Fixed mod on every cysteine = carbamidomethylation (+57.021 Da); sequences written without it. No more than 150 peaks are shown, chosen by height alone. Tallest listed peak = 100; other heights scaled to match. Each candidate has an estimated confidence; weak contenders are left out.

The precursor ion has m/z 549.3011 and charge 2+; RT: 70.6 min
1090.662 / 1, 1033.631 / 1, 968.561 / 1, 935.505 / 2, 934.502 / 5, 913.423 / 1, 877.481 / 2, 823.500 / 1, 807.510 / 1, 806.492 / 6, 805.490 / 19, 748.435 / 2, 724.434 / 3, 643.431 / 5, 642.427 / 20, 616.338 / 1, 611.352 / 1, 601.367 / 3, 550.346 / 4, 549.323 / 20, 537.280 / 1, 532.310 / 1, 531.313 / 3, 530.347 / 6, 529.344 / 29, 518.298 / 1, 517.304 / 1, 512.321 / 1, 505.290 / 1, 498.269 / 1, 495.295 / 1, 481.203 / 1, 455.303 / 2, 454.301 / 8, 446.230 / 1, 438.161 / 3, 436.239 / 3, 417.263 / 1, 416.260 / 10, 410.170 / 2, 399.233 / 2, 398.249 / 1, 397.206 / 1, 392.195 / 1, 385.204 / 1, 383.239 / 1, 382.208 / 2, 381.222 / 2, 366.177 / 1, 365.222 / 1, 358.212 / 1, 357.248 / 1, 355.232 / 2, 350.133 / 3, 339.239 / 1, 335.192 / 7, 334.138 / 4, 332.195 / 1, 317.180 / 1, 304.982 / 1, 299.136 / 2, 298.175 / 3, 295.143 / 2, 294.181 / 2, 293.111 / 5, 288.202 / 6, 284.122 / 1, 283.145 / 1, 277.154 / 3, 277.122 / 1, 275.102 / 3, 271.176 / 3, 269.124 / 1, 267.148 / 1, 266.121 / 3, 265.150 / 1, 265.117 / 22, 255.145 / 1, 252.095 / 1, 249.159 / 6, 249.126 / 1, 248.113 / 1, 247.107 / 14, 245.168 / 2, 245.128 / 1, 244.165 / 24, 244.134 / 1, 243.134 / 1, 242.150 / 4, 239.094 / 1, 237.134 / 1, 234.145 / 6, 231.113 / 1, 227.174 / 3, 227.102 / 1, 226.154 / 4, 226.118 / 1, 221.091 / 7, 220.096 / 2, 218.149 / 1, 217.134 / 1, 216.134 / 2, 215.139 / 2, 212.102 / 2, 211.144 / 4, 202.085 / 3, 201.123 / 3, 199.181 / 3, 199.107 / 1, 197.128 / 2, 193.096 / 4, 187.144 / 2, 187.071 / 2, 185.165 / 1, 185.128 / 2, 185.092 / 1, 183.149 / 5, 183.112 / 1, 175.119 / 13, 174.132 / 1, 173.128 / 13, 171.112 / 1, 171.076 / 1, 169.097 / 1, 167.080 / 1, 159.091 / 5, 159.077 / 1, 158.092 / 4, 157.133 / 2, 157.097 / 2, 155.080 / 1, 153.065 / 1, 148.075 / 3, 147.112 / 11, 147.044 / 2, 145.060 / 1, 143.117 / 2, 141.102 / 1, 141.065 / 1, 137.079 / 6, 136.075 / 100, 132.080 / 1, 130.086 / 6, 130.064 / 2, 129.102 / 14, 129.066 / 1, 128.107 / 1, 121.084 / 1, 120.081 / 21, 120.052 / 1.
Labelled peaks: 136.075 -> immonium Y, 137.079 -> immonium Y M+1, 158.092 -> y1-NH3, 175.119 -> y1, 199.181 -> int. LL-CO, 227.174 -> int. LL, 242.150 -> int. LQ, 249.159 -> int. YL-CO, 265.117 -> a2, 266.121 -> a2 M+1, 271.176 -> y2-NH3, 275.102 -> b2-H2O, 277.154 -> int. YL, 288.202 -> y2, 293.111 -> b2, 355.232 -> int. LLQ, 398.249 -> y3-H2O, 399.233 -> y3-NH3, 416.260 -> y3, 417.263 -> y3 M+1, 438.161 -> b3-H2O, 512.321 -> y4-NH3, 518.298 -> int. YLLQ, 529.344 -> y4, 530.347 -> y4 M+1, 642.427 -> y5, 643.431 -> y5 M+1, 805.490 -> y6, 806.492 -> y6 M+1, 968.561 -> y7
Proposed peptide: EYYLLQLR
Estimated probability: 99%
Close rivals: -
Modifications: none
Calculated monoisotopic mass: 1096.5917 Da
Precursor mass error: -3.7 ppm
Explained intensity: 48%
Cleavages seen: 7 of 7
From protein: Immunoglobulin-binding protein 1b (Igbp1b, Q9QZ29)
Location: 193-200
Protein's organism: Mus musculus
Neutral mass: 1096.588 Da
Residues the ladder does not order: none

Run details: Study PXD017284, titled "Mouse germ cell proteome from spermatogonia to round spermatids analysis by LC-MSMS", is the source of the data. Sample species: Mus musculus. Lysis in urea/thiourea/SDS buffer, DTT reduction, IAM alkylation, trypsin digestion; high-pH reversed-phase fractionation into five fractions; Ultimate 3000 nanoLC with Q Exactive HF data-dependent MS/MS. Conditions of this sample: material: male germ cells; fraction: fraction 4. Proteolysis was carried out with trypsin. Data were collected with HCD fragmentation on Q Exactive HF.